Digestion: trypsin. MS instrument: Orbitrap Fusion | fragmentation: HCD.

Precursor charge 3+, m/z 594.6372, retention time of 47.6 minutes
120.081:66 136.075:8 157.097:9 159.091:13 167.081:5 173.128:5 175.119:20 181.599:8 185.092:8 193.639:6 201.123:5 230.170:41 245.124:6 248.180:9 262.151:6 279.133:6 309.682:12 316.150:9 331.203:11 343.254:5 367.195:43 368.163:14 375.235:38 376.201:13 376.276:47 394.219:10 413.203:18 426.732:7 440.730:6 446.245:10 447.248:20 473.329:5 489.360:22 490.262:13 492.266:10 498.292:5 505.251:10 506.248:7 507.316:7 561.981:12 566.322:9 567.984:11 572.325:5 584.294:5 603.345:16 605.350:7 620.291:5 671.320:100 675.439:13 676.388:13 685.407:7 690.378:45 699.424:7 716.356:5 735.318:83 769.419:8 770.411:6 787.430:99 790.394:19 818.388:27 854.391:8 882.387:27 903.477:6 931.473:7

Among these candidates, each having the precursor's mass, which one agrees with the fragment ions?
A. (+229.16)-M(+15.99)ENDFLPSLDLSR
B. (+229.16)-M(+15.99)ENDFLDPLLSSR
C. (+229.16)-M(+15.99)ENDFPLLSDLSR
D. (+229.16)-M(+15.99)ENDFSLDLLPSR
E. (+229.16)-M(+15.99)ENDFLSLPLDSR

A, namely (+229.16)-M(+15.99)ENDFLPSLDLSR.

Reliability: very strong, 99%
Interpreted peaks:
mz,ion
120.08,immonium F
157.10,int PS-28
167.08,int PS-18
173.13,int SL-28
175.12,y1
185.09,int PS
201.12,int SL
230.17,whole tag
245.12,y2-17
262.15,y2
316.15,int SLD
375.24,y3
394.22,y7^2
413.20,int PSLD
490.26,y4
506.25,b2
603.35,y5
620.29,b3
671.32,b4-64
690.38,y6
735.32,b4
769.42,y7-18
770.41,y7-17
787.43,y7
818.39,b5-64
854.39,a5
882.39,b5
931.47,b6-64